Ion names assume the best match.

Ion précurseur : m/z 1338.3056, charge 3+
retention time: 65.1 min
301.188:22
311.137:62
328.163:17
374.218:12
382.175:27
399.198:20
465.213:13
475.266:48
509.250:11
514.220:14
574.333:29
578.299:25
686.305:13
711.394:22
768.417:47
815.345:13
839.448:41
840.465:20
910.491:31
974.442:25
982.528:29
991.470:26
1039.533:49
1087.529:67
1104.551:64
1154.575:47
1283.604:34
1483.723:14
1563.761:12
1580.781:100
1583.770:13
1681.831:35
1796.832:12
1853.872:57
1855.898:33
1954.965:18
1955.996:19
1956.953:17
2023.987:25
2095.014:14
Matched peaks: no ion series assigned
Best match: unidentified

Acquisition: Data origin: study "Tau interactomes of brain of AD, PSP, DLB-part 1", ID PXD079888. Sample source (organism): Homo sapiens. The sample: material: postmortem brain; clinical group: progressive supranuclear palsy; treatment: pull-down with T18 anti-misfolded tau antibody. The protease here was trypsin. Note that the data were acquired on Q Exactive with HCD fragmentation.